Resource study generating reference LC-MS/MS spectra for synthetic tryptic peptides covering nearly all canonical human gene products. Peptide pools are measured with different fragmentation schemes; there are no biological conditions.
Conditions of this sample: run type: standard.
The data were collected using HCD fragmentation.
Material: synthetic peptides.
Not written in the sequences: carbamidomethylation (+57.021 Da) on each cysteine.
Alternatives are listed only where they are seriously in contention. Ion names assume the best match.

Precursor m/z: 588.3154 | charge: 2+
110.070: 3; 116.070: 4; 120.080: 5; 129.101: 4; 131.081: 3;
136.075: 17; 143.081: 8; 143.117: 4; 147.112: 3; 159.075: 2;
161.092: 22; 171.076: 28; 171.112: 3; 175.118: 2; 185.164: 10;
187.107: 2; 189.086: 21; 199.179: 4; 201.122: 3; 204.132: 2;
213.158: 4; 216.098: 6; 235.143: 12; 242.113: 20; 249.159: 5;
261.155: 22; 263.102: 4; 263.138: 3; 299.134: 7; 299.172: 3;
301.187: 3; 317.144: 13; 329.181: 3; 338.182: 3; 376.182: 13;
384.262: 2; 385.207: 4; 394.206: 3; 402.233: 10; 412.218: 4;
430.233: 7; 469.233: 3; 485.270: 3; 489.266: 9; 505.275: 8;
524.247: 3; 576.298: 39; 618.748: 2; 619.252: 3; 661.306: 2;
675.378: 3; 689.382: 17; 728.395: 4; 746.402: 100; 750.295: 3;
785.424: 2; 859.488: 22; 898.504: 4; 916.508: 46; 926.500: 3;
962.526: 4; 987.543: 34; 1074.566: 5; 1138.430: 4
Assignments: 129.101 y1-H2O+; 131.081 int. SA-CO; 143.117 int. GL-CO; 147.112 y1+; 159.075 int. SA; 161.092 a2+; 171.076 b2-H2O+; 171.112 int. GL; 187.107 y2-NH3+; 189.086 b2+; 201.122 int. LS; 204.132 y2+; 216.098 int. SAG; 242.113 b3-H2O+; 261.155 y3+; 299.134 b4-H2O+; 299.172 int. AGLG; 317.144 b4+; 329.181 int. SAGL; 376.182 y4+; 402.233 a5+; 412.218 b5-H2O+; 430.233 b5+; 485.270 y11-H2O++; 489.266 y5+; 576.298 y6+; 689.382 y7+; 728.395 y8-H2O+; 746.402 y8+; 859.488 y9+; 898.504 y10-H2O+; 916.508 y10+; 987.543 y11+
Possible identities:
1) TSAGLGLSLDGGK (firm)
Modified residues: none
Formula: C49H86N14O19
Calculated monoisotopic mass: 1174.6194 Da
Cleavages seen: 11 of 12
Precursor neutral mass: 1174.616 Da
Residues the ladder does not order: T1-S2